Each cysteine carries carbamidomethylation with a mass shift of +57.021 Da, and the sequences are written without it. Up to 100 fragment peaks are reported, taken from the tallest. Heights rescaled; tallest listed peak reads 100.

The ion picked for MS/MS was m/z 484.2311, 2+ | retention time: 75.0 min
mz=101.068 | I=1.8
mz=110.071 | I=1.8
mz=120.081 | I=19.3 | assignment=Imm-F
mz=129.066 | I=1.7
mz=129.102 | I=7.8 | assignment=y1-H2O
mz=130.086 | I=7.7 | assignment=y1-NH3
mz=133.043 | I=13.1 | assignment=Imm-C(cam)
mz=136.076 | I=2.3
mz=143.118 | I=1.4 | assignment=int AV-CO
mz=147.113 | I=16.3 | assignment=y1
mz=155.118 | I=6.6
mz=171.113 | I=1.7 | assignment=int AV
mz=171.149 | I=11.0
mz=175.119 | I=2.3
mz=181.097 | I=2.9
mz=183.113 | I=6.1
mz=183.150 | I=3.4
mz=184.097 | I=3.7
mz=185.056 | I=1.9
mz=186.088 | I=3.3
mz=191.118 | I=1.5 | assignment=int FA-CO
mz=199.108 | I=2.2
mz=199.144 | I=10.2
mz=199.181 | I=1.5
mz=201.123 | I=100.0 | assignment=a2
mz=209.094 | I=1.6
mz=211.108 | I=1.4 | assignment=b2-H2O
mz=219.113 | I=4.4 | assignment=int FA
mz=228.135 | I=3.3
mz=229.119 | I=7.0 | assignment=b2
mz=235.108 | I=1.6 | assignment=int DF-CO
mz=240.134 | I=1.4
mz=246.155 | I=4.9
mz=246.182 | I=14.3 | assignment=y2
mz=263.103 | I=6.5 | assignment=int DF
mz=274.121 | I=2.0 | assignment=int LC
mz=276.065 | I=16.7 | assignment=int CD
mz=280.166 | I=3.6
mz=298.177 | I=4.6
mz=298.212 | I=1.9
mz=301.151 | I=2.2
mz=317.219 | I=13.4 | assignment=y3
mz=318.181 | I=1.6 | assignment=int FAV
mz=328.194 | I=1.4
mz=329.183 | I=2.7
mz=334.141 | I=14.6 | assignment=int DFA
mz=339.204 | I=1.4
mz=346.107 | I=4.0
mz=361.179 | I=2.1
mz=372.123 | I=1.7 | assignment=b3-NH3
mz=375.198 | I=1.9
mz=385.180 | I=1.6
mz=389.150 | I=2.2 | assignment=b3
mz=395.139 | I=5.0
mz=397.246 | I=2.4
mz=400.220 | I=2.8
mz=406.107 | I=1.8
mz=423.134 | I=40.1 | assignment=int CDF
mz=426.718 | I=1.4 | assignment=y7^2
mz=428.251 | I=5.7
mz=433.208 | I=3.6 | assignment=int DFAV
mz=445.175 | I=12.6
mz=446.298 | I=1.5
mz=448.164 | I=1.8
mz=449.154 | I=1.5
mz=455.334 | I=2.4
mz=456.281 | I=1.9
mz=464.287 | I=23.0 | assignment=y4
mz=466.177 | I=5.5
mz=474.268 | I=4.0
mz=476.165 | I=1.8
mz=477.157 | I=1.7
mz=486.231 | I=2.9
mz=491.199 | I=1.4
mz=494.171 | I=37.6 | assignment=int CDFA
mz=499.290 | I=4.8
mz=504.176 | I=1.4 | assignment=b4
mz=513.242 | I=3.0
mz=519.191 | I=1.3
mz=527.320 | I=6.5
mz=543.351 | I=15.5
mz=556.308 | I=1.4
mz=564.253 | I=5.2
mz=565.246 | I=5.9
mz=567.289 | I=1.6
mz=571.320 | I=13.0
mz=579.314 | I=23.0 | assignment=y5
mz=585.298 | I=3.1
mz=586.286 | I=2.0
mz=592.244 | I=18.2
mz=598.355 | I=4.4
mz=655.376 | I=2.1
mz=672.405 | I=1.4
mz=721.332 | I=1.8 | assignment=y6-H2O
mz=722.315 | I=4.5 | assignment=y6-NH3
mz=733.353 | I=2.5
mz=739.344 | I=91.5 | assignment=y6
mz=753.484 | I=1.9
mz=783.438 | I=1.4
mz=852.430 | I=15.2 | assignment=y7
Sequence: N[Deamidated]LCDFAVK - confident, 99%
Molecular formula: C42H66N10O14S | Share of listed intensity explained: 66% | Neutral mass: 966.448 Da | Order taken from the database: none

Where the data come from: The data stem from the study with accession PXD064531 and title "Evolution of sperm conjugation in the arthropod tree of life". Sample conditions: organism: Cuerna striata; material: spermatostyles (pooled from several males); extract: SDS-PAGE gel slice, in-gel tryptic digest; fraction: gel slice 4. Protease used: trypsin. MS used: Orbitrap Fusion Lumos.